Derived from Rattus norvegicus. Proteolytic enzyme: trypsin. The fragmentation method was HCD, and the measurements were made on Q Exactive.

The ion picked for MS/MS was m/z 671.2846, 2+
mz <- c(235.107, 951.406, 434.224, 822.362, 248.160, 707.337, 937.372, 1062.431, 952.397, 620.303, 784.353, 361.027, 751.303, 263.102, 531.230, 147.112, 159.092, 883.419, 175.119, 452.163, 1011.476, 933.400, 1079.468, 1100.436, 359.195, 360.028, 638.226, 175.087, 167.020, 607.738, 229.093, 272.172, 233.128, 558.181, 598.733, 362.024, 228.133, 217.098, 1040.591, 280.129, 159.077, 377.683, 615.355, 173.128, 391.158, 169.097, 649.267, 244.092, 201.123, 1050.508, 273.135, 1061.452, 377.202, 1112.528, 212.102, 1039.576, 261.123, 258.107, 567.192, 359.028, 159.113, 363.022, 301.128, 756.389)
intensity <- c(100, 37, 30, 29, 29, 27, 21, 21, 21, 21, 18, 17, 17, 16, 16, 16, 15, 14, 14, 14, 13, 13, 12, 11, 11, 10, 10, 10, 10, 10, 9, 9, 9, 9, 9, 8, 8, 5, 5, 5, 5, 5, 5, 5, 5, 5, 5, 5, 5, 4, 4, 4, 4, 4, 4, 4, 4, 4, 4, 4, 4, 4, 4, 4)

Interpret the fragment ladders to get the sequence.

The precursor is at m/z 671.2846, its charge is 2+, and its neutral mass is 1340.555 Da.

y ladder as read from the C-terminus, with water plus a proton (19.018) as the base:
y1 147.112: +128.094 = K
y2 248.160: +101.048 = T
y3 377.202: +129.042 = E
y4 434.224: +57.022 = G
y5 620.303: +186.079 = W
y6 707.337: +87.034 = S
y7 822.362: +115.025 = D
y8 951.406: +129.044 = E
y9 1079.468: +128.062 = Q
Intact peptide (MH+) less the final y ion: 262.09 = a mass that would fit D + F, or M + M

b series, read from the N-terminus, starting from a proton (1.007):
b2 263.102: +262.095 = a mass that would fit D + F, or M + M
b3 391.158: +128.056 = Q

That gives [262.095 Da]QEDSWGETK; these steps do not settle the rest.

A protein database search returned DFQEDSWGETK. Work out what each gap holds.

DF weighs 262.095, for the gap of 262.095.
Calculated mass 1340.552 Da; observed 1340.555 Da.

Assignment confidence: high, 99%
Assignments:
* 235.11 = a2
* 951.41 = y8
* 434.22 = y4
* 822.36 = y7
* 248.16 = y2
* 707.34 = y6
* 1062.43 = y9-17
* 620.30 = y5
* 263.10 = b2
* 531.23 = y9-18^2
* 147.11 = y1
* 159.09 = imm W
* 933.40 = y8-18
* 1079.47 = y9
* 359.20 = y3-18
* 391.16 = b3
* 1061.45 = y9-18
* 377.20 = y3
* 258.11 = int QE